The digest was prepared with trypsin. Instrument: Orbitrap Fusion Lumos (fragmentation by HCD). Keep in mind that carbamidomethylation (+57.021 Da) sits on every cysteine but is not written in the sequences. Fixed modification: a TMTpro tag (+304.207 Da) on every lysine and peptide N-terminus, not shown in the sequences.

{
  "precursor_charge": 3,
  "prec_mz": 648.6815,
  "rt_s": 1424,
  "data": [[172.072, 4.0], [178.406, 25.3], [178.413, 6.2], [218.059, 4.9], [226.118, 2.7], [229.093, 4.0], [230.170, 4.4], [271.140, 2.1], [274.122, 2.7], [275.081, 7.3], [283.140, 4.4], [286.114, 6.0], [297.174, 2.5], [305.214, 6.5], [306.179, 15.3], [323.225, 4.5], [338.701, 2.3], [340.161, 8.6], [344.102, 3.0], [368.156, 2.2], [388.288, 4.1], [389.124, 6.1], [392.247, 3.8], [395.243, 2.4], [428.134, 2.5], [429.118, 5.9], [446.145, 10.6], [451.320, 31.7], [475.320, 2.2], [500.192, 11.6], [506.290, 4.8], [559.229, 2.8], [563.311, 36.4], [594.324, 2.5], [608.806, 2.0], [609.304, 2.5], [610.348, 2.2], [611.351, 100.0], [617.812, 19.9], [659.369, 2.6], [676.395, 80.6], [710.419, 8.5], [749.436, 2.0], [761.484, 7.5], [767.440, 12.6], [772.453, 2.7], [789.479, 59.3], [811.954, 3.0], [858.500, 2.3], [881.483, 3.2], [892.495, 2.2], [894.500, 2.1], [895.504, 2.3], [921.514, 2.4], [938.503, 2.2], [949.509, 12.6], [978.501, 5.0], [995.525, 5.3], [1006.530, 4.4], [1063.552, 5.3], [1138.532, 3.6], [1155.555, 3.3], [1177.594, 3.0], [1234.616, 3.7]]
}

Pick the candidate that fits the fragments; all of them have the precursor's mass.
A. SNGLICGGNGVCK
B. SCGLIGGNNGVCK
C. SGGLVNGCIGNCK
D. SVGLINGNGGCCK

Candidate A: SNGLICGGNGVCK.

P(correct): 0.99
Peak annotations: 451.32 y1; 611.35 y2; 306.18 y2++; 710.42 y3; 767.44 y4; 881.48 y5; 938.50 y6; 995.53 y7; 1155.56 y8; 392.25 b1; 506.29 b2; 563.31 b3; 676.40 b4; 789.48 b5; 949.51 b6; 1006.53 b7; 1063.55 b8; 1177.59 b9; 1234.62 b10; 594.32 y2-NH3; 978.50 y7-NH3; 1138.53 y8-NH3; 659.37 b4-NH3; 772.45 b5-NH3; 761.48 a5; 921.51 a6; 172.07 int. NG; 218.06 int. CG; 229.09 int. GGN; 271.14 int. NGV; 274.12 int. IC; 275.08 int. CGG; 286.11 int. GGNG; 389.12 int. CGGN; 305.21 intact tag